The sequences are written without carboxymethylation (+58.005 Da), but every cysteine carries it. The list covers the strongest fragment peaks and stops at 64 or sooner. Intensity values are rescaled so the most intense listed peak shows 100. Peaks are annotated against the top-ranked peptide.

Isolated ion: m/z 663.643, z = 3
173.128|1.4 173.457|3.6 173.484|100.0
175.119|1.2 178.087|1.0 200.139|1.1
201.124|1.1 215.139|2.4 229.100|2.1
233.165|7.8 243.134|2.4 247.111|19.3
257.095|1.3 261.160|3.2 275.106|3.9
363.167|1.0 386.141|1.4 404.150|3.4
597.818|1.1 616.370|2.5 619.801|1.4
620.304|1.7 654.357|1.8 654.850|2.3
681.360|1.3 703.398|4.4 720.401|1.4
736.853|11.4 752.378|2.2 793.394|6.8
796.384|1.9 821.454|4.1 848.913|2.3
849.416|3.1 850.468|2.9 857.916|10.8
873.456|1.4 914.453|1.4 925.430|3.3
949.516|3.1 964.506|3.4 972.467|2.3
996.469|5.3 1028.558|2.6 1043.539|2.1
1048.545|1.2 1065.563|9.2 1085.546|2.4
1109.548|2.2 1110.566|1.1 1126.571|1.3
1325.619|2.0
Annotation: 681.360 y5; 796.384 y6; 925.430 y7; 996.469 y8; 1109.548 y9; 619.801 y10^2; 1325.619 y11; 736.853 y12^2; 793.394 y13^2; 857.916 y14^2; 914.453 y15^2; 275.106 b2; 404.150 b3; 848.913 y14-18^2; 257.095 b2-18; 386.141 b3-18; 247.111 a2; 620.304 y10^2 13C; 849.416 y14-18^2 13C
Hits:
- CLELFSELAEDKENYK: 0.99
Matched intensity: 32%

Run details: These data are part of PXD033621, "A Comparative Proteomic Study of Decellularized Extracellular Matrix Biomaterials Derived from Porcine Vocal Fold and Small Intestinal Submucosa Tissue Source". The origin of the sample is Sus scrofa. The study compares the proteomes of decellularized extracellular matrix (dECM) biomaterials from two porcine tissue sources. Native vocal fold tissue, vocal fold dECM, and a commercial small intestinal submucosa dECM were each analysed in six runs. Sample conditions: material: vocal fold; treatment: decellularized. The sample was digested using trypsin. Spectra were acquired on Orbitrap Fusion.